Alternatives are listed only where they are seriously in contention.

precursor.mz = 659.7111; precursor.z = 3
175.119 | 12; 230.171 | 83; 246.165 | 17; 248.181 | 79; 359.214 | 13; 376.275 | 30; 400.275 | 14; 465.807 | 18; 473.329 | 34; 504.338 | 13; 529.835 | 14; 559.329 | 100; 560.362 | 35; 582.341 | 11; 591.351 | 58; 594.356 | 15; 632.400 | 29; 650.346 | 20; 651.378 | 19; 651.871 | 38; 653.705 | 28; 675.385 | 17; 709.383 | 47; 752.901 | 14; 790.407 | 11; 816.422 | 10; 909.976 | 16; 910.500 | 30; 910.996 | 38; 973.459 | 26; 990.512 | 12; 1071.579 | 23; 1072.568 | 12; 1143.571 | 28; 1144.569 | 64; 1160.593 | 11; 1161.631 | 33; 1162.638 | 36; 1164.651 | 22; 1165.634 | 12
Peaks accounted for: tag ion 230.171, b8 2+ 709.383, b7 2+ 651.871, y3 560.362, y2 473.329, y1 376.275, precursor-H2O 3+ 653.705, b4 2+ 465.807, y4 675.385, b6 2+ 594.356, b5 2+ 529.835, b9 2+ 752.901, y5 790.407
Best candidate: (tmt)-K(tmt)ITEQEDDSPK(tmt) 99%
Monoisotopic mass: 1976.1035 Da
Mass error: +4.0 ppm
Share of listed intensity explained: 34%
Cleavages seen: 7 of 10
Protein match: Zinc finger, DBF-type containing 2 (Zdbf2, D4A582)
Location: 1966-1976

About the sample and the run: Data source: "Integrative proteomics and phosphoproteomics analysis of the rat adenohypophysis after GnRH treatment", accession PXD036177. The material is from Rattus norvegicus. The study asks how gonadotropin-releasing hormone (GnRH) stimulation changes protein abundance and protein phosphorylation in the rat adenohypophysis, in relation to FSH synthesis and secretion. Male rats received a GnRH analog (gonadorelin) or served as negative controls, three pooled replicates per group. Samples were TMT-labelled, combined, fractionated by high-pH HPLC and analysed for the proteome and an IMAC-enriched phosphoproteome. Sample details: material: adenohypophysis; multiplexed conditions: negative control and GnRH (gonadorelin) treated. The proteins underwent trypsin digestion. Fragmentation: HCD; instrument: Q Exactive HF.